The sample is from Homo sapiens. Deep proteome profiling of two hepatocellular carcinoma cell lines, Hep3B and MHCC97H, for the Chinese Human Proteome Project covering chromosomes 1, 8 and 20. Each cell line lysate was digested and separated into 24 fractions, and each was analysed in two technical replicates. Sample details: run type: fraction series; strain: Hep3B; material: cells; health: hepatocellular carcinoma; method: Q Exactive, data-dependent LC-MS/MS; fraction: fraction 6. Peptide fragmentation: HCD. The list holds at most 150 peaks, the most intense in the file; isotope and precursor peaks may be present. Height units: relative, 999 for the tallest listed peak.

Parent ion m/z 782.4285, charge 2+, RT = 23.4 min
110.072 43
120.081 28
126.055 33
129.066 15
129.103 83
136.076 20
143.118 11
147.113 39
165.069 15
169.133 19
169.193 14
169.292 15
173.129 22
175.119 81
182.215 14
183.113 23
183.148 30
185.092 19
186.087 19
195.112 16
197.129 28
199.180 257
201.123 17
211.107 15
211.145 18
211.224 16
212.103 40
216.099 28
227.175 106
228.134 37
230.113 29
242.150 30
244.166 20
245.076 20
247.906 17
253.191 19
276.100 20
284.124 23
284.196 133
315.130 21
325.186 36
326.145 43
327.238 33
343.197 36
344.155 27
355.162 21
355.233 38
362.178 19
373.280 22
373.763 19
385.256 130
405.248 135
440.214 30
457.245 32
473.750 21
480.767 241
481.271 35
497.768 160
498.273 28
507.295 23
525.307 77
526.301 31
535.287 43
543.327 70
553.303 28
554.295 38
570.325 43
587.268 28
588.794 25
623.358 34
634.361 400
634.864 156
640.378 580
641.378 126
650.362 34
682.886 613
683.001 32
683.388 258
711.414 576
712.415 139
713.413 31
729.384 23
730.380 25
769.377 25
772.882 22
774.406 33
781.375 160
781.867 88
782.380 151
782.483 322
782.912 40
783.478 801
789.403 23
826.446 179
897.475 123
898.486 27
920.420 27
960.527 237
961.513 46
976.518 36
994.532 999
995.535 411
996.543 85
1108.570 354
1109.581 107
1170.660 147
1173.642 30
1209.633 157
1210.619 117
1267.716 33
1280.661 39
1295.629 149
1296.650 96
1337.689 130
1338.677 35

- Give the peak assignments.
  175.119  y1 +R
543.327  y5
640.378  y6 +P
711.414  y7 +A
826.446  y8 +D
897.475  y9 +A
994.532  y10 +P
497.768  y10 2+
1108.570  y11 +N
1209.633  y12 +T
1280.661  y13 +A
1337.689  y14 +G
227.175  b2 +LI
284.196  b3 +G
355.233  b4 +A
570.325  b6 +TN
525.307  y5-H2O
526.301  y5-NH3
623.358  y6-NH3
976.518  y10-H2O
553.303  b6-NH3
199.180  a2
327.238  a4
129.066  int(GA)
195.112  int(PP)
212.103  int(NP)
216.099  int(TN)
230.113  int(GAT)
242.150  int(IGA)
284.124  int(PAD)
343.197  int(IGAT)
344.155  int(GATN)
355.162  int(PADA)
498.273  y10 2+ iso1
641.378  y6 iso1
712.415  y7 iso1
713.413  y7 iso2
898.486  y9 iso1
995.535  y10 iso1
996.543  y10 iso2
1109.581  y11 iso1

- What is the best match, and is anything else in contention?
  LIGATNPADAPPGTIR - 0.99

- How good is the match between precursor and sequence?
  Referenced to the computed m/z of 782.4281, the error is +0.5 ppm.